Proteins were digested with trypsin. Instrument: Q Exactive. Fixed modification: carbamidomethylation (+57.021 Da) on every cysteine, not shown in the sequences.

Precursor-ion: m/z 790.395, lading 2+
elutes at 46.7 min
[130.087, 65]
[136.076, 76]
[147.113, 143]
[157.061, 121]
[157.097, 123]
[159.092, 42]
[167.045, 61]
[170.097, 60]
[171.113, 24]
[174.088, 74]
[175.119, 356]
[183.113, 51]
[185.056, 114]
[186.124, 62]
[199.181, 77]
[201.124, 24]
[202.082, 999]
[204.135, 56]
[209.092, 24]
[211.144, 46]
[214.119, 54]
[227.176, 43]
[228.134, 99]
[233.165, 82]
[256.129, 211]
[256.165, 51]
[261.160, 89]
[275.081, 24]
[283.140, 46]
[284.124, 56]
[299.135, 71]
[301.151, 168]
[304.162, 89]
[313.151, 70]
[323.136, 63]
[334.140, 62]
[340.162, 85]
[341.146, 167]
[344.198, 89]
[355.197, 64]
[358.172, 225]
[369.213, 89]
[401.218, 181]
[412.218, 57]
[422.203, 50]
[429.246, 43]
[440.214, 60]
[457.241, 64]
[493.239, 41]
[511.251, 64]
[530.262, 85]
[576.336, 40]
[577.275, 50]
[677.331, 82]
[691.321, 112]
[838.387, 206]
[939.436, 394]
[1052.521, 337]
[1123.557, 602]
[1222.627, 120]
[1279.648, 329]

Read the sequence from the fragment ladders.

At charge 2+, a precursor m/z of 790.395 gives a neutral mass of 1578.775 Da.

Stepping through the y ions from the C-terminus, beginning from water plus a proton (19.018):
y1 175.119: +156.101 = R
y2 304.162: +129.043 = E
y4 577.275: +273.113 = a gap, perhaps C(+57.02) + L/I, or S + W
y5 691.321: +114.046 = N
y6 838.387: +147.066 = F
y7 939.436: +101.049 = T
y8 1052.521: +113.085 = L/I
y9 1123.557: +71.036 = A
y10 1222.627: +99.070 = V
y11 1279.648: +57.021 = G
Delta mass, final y ion to intact peptide (MH+): 300.13 = a gap, perhaps H + Y, or N + W

Stepping through the b ions from the N-terminus, beginning from a proton (1.007):
b2 202.082: +201.075 = a gap, perhaps N + S
b3 301.151: +99.069 = V
b4 358.172: +57.021 = G
b5 457.241: +99.069 = V

That gives [201.075 Da]VGVALTFN[273.113 Da]ER; these steps do not settle the rest. Leu and Ile weigh the same, so both are written L.

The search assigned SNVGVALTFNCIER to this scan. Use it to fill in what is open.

201.075 Da is SN, whose residues add up to 201.075.
273.113 Da is C[Carbamidomethyl]I, whose residues add up to 273.115.
Peptide mass: 1578.782 Da (calculated).

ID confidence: 90%
Peak identities:
- 175.119: y1
- 304.162: y2
- 577.275: y4
- 691.321: y5
- 838.387: y6
- 939.436: y7
- 1052.521: y8
- 1123.557: y9
- 1222.627: y10
- 1279.648: y11
- 202.082: b2
- 301.151: b3
- 358.172: b4
- 457.241: b5
- 185.056: b2-NH3
- 283.140: b3-H2O
- 284.124: b3-NH3
- 340.162: b4-H2O
- 341.146: b4-NH3
- 440.214: b5-NH3
- 511.251: b6-NH3
- 174.088: a2
- 429.246: a5
- 157.097: int VG
- 171.113: int VA
- 186.124: int NV-CO
- 214.119: int NV
- 228.134: int GVA
- 256.165: int VGV
- 275.081: int NC